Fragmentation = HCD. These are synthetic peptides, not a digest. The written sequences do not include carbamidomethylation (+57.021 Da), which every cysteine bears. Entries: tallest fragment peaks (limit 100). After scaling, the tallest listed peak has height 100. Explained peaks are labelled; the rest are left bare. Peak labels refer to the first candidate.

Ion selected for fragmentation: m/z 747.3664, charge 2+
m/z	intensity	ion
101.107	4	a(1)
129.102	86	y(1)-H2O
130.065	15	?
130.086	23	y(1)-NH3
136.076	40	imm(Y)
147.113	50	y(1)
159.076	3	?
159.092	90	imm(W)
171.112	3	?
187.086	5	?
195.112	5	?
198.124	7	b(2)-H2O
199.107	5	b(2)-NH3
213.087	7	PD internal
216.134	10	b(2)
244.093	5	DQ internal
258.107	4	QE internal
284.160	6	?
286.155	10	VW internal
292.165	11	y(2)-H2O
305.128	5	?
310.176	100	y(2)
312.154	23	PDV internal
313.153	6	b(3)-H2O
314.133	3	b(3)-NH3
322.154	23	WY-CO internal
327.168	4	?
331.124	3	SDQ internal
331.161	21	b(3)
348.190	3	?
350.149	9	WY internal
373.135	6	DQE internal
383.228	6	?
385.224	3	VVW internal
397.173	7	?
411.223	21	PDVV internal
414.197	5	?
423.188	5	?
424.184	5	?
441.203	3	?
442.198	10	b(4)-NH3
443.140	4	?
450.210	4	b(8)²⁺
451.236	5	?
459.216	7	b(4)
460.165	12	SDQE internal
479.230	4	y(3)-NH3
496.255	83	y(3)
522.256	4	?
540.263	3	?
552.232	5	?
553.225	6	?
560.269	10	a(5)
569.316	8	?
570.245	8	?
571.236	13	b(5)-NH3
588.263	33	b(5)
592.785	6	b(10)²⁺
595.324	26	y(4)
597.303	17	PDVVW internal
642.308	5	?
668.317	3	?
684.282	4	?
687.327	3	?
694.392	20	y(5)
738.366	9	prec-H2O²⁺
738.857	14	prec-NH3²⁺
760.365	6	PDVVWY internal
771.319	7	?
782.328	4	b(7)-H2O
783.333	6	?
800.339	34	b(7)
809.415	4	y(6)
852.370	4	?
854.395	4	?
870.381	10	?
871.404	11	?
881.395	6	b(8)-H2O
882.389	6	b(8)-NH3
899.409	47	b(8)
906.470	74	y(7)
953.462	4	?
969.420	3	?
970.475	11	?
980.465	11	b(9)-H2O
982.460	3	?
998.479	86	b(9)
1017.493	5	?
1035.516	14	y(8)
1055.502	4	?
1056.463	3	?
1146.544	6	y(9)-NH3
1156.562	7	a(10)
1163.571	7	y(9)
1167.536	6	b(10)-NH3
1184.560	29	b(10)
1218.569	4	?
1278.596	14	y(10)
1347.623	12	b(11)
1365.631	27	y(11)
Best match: KSDQEPDVVWYK
Confidence in the match: 99%
Other contenders: -
Intensity explained: 85%
Bond coverage: 11 of 11
Neutral mass: 1492.718 Da
Order not shown by the fragments: none